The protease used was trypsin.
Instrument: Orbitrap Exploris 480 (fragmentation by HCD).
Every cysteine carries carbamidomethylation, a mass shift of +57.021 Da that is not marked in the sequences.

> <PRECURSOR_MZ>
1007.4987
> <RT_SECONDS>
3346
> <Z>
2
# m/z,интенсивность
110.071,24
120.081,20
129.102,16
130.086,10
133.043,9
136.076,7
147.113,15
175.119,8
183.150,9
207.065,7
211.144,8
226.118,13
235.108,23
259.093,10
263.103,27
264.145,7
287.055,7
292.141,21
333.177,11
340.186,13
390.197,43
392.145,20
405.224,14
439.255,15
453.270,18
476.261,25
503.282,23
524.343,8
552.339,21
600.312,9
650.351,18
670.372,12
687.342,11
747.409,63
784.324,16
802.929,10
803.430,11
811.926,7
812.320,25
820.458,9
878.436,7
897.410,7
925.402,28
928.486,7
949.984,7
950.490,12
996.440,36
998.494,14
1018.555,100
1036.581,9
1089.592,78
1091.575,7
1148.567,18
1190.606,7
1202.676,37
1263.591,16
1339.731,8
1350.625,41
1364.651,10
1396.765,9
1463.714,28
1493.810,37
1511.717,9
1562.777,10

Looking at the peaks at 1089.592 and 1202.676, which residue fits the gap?
Measured gap 113.084 versus residue mass 113.084: a match to leucine or isoleucine (L/I).

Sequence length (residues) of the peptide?
19 residues long.

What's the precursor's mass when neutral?
(m/z − 1.00728) × 2 = 2012.983 Da.

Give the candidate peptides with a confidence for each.
* DFEEPGHLAPTGLFLGGEK [0.99]

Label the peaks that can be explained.
147.11	y1
333.18	y3
390.20	y4
503.28	y5
650.35	y6
820.46	y8
1018.56	y10
1089.59	y11
1202.68	y12
1339.73	y13
670.37	y13++
1396.77	y14
1493.81	y15
747.41	y15++
811.93	y16++
949.98	y18++
263.10	b2
392.15	b3
812.32	b7
925.40	b8
996.44	b9
1364.65	b13
1511.72	b14
129.10	y1-H2O
130.09	y1-NH3
803.43	y8-NH3
802.93	y16-H2O++
235.11	a2
784.32	a7
897.41	a8
998.49	precursor-H2O++
259.09	internal-EE
292.14	internal-PGH
405.22	internal-PGHL
476.26	internal-PGHLA
110.07	immonium H
120.08	immonium F
950.49	y18++ M+1

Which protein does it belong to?
Profilin (HID58_040843, A0ABQ8B970, Brassica napus), residues 223 to 241 (shared; other genes: 3).

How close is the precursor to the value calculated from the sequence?
The mass error is -0.7 ppm, as the calculated m/z is 1007.4995.

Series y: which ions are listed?
y1, y3, y4, y5, y6, y8, y10, y11, y12, y13, y14, y15, y16 and y18.